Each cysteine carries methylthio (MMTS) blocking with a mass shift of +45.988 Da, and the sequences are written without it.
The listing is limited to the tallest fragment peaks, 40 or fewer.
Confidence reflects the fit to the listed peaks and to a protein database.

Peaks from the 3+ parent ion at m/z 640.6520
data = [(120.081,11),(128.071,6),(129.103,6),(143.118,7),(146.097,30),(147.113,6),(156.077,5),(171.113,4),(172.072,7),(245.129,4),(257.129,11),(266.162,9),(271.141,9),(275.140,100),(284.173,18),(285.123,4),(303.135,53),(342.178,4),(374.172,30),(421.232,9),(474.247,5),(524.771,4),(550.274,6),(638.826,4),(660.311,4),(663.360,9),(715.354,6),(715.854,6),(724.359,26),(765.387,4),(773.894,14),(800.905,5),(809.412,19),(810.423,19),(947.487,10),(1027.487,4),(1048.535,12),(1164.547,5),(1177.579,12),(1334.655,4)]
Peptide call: [Delta:H(2)C(2)]-EFAVGNVETHFIEHHK, probability 0.90
Modified residues: an acetaldehyde adduct on the N-terminus
Monoisotopic mass: 1918.9326 Da
Precursor mass error: +0.8 ppm
Share of listed intensity explained: 87%
Backbone bonds with an ion: 13 of 15
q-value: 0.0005
Ions assigned:
| m/z | ion |
|---|---|
| 147.113 | y1 |
| 284.173 | y2 |
| 421.232 | y3 |
| 550.274 | y4 |
| 663.360 | y5 |
| 810.423 | y6 |
| 947.487 | y7 |
| 474.247 | y7^2 |
| 1048.535 | y8 |
| 524.771 | y8^2 |
| 1177.579 | y9 |
| 638.826 | y10^2 |
| 724.359 | y12^2 |
| 773.894 | y13^2 |
| 809.412 | y14^2 |
| 303.135 | b2 |
| 374.172 | b3 |
| 129.103 | y1-H2O |
| 266.162 | y2-H2O |
| 715.354 | y12-H2O^2 |
| 765.387 | y13-NH3^2 |
| 800.905 | y14-NH3^2 |
| 285.123 | b2-H2O |
| 128.071 | a1 |
| 275.140 | a2 |
| 143.118 | internal-AV-CO |
| 171.113 | internal-AV |
| 172.072 | internal-GN |
| 271.141 | internal-VGN |
| 342.178 | internal-AVGN |
| 120.081 | imm(F) |
| 715.854 | y12-H2O^2 13C |

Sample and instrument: The sample derives from Arabidopsis thaliana. Conditions of this sample: strain: Col-0; material: seedlings, 7-day-old; extract: streptavidin pull-down of biotinylated proteins, on-bead trypsin digest. The enzyme used for digestion was trypsin. MS2 spectra: HCD, acquired on Orbitrap Exploris 480.